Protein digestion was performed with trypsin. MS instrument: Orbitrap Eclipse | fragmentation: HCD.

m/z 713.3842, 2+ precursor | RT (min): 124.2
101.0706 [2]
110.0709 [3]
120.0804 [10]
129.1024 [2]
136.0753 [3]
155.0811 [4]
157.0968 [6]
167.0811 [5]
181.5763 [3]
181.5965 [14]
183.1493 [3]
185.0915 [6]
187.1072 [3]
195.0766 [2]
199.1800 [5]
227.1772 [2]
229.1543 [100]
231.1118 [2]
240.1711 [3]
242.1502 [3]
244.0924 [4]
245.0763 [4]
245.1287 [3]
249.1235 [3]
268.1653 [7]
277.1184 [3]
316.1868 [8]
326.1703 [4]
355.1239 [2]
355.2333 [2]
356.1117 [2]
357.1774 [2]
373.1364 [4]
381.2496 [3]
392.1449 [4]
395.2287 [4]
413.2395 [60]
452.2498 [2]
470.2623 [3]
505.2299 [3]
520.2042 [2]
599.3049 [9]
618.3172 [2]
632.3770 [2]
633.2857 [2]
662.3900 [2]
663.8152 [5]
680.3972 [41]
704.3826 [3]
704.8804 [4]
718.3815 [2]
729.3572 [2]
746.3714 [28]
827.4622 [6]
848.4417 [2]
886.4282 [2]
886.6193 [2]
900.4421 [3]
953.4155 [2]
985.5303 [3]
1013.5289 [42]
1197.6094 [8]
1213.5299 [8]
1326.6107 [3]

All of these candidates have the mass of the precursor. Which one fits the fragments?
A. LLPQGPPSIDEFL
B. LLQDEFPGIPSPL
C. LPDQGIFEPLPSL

The answer is LLQDEFPGIPSPL, option B. b and y ions matched in the spectrum: 1 for A, 13 for B and 3 for C.

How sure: very high
Peak annotations: {"imm. Q": 101.0706, "imm. F": 120.0804, "PG internal": 155.0811, "PS-CO internal": 157.0968, "PS-H2O internal": 167.0811, "PS internal": 185.0915, "a2": 199.1800, "b2": 227.1772, "y2": 229.1543, "LQ internal": 242.1502, "QD internal": 244.0924, "DE internal": 245.0763, "FP internal": 245.1287, "EF-CO internal": 249.1235, "PGI internal": 268.1653, "EF internal": 277.1184, "y3": 316.1868, "QDE-H2O internal": 355.1239, "b3": 355.2333, "LQD internal": 357.1774, "QDE internal": 373.1364, "DEF internal": 392.1449, "y4-H2O": 395.2287, "y4": 413.2395, "b4-H2O": 452.2498, "b4": 470.2623, "QDEF internal": 520.2042, "b5": 599.3049, "y7-H2O": 662.3900, "y7": 680.3972, "p-H2O++": 704.3826, "p-H2O++ iso1": 704.8804, "a6": 718.3815, "b6": 746.3714, "y8": 827.4622, "b8": 900.4421, "a9": 985.5303, "b9": 1013.5289, "b11": 1197.6094}